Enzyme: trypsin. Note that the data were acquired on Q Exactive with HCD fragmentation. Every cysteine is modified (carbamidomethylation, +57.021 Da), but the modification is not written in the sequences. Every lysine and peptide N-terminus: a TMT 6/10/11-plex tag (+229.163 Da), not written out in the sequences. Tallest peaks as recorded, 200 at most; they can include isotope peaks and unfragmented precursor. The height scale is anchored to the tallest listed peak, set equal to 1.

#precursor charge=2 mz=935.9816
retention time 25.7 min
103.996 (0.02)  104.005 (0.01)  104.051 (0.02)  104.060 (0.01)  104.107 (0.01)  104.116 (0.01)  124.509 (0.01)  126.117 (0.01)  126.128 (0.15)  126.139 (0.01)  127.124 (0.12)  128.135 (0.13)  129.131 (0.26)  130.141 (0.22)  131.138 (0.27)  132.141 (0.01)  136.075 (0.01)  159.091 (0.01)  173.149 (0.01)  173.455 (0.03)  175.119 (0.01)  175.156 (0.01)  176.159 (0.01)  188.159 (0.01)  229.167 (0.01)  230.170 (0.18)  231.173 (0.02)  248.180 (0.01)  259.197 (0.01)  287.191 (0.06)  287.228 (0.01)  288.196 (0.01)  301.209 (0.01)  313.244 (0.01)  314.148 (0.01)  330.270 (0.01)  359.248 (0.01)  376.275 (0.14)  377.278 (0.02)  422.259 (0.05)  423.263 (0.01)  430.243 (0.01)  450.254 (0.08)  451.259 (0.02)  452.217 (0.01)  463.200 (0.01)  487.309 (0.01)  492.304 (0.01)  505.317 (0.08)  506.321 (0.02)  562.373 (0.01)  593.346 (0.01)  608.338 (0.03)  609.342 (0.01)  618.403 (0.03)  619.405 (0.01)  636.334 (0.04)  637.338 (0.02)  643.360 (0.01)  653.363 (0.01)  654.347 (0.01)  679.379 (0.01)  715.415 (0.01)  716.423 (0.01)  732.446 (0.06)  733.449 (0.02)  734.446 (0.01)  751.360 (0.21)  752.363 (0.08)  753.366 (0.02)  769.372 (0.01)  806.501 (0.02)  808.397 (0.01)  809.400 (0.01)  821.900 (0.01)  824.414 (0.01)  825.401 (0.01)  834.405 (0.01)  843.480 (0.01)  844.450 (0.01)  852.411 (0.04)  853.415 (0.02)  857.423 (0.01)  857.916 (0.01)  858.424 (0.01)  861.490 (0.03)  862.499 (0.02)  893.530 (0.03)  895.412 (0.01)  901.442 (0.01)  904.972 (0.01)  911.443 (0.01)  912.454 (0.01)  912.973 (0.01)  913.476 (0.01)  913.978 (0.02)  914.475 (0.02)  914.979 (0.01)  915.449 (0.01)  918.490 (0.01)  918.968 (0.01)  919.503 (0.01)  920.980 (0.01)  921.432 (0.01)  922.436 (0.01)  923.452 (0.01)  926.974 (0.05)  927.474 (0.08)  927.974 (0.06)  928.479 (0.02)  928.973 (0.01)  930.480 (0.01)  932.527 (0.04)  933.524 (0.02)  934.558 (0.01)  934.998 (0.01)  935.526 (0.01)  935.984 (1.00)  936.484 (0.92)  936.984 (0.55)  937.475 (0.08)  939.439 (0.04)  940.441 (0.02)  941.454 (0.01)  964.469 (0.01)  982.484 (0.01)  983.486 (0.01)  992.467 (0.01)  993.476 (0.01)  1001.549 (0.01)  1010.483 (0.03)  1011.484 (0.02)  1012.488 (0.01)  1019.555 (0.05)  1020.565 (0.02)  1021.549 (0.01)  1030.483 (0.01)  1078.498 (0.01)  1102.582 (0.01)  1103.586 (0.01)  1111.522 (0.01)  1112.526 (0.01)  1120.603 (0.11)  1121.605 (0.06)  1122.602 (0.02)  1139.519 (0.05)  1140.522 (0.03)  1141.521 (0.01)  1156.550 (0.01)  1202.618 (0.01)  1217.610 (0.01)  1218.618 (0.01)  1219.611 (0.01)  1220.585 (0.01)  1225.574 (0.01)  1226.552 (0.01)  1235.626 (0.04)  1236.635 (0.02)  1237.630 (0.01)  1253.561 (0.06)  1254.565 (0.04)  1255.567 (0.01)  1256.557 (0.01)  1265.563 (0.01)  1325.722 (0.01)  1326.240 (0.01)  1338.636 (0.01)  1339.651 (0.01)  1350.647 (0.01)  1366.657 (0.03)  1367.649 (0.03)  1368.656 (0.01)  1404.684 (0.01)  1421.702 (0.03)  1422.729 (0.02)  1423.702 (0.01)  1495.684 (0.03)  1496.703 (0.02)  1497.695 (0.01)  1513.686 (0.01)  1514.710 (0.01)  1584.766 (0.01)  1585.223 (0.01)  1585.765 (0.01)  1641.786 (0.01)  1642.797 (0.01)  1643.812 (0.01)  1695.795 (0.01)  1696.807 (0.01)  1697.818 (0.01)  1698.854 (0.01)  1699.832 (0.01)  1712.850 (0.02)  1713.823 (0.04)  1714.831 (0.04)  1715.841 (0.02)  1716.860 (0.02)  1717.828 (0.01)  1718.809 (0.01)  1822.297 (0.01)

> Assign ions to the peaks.
ion	m/z
y1 +K	376.275
y2 +E	505.317
y3 +I	618.403
y4 +N	732.446
y5 +E	861.490
y6 +A	932.527
y7 +S	1019.555
y8 +T	1120.603
y9 +D	1235.626
y10 +W	1421.702
y11 +Y	1584.766
b1 +G	287.191
b2 +Y	450.254
b3 +W	636.334
b4 +D	751.360
b5 +T	852.411
b6 +S	939.439
b7 +A	1010.483
b8 +E	1139.519
b9 +N	1253.561
b10 +I	1366.657
b11 +E	1495.684
y1-NH3	359.248
y2-H2O	487.309
y4-NH3	715.415
y5-H2O	843.480
y5-NH3	844.450
y7-H2O	1001.549
y8-H2O	1102.582
y8-NH3	1103.586
y9-H2O	1217.610
y9-NH3	1218.618
y10-NH3	1404.684
b5-H2O	834.405
b6-H2O	921.432
b7-H2O	992.467
a1	259.197
a2	422.259
a3	608.338
a5	824.414
a6	911.443
a7	982.484
a8	1111.522
a9	1225.574
precursor-H2O++	926.974
precursor-NH3++	927.474
precursor++	935.984
imm(Y)	136.075
imm(W)	159.091
whole tag	230.170
reporter ion	126.117
reporter ion	126.128
reporter ion	127.124
reporter ion	128.135
reporter ion	129.131
reporter ion	130.141
reporter ion	131.138
reporter ion M+1	132.141
whole tag M+1	231.173
b1 M+1	288.196
y1 M+1	377.278
a2 M+1	423.263
b2 M+1	451.259
y2 M+1	506.321
a3 M+1	609.342
y3 M+1	619.405
b3 M+1	637.338
y4-NH3 M+1	716.423
y4 M+1	733.449
y4 M+2	734.446
b4 M+1	752.363
b4 M+2	753.366
b5 M+1	853.415
y5 M+1	862.499
a6 M+1	912.454
b6-H2O M+1	922.436
precursor-NH3++ M+1	927.974
precursor-NH3++ M+2	928.479
precursor-NH3++ M+3	928.973
y6 M+1	933.524
precursor++ M+1	936.484
precursor++ M+2	936.984
b6 M+1	940.441
a7 M+1	983.486
b7-H2O M+1	993.476
b7 M+1	1011.484
b7 M+2	1012.488
y7 M+1	1020.565
a8 M+1	1112.526
y8 M+1	1121.605
y8 M+2	1122.602
b8 M+1	1140.522
b8 M+2	1141.521
y9-NH3 M+1	1219.611
y9 M+1	1236.635
y9 M+2	1237.630
b9 M+1	1254.565
b9 M+2	1255.567
b10 M+1	1367.649
b10 M+2	1368.656
y11 M+1	1585.765

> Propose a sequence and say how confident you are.
GYWDTSAENIEK, 0.99

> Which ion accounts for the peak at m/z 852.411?
Ion: b5. m/z: 852.411. Corresponds to the first 5 residues (GYWDT), charge 1+.

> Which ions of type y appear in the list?
y1, y2, y3, y4, y5, y6, y7, y8, y9, y10 and y11.

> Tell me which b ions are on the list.
b1, b2, b3, b4, b5, b6, b7, b8, b9, b10 and b11.